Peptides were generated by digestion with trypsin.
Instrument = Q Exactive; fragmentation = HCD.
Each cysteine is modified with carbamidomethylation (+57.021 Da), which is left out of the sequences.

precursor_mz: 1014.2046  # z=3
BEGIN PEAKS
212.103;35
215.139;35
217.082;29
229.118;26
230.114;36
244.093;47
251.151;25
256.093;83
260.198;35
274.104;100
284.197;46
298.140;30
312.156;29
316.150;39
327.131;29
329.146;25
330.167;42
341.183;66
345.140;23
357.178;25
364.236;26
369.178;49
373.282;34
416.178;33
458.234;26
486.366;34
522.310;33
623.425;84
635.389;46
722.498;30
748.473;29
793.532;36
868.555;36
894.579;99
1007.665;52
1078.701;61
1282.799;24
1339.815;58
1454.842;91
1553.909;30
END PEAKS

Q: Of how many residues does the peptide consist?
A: 29 residues long.

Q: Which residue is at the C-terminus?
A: Lysine (K).

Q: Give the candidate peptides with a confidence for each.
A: ADSIDTQAEVTLDQVDGGFAITAVHLILK, 99%

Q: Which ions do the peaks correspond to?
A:
212.10 TQ-H2O internal
215.14 TL internal
217.08 DT internal
229.12 ID internal
230.11 TQ internal
244.09 DQ internal
251.15 HL internal
256.09 b3-H2O
260.20 y2
274.10 b3
298.14 DSI-H2O internal
312.16 IDT-H2O internal
316.15 DSI internal
327.13 DTQ-H2O internal
329.15 QAE internal
330.17 IDT internal
345.14 DTQ internal
357.18 LDQ internal
364.24 HLI internal
369.18 b4-H2O
373.28 y3
416.18 DTQA internal
486.37 y4
623.43 y5
722.50 y6
793.53 y7
894.58 y8
1007.67 y9
1078.70 y10
1282.80 y12
1339.82 y13
1454.84 y14
1553.91 y15

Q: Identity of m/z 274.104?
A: The peak at m/z 274.104 comes from b3, that is, the first 3 residues (ADS), charge 1+.

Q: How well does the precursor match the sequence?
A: Calculation gives m/z 1014.1994, hence an error of +5.1 ppm.

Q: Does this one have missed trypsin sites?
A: Count: 0.

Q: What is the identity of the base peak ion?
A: The peak at m/z 274.104 is the ion b3, which here means the first 3 residues (ADS), charge 1+.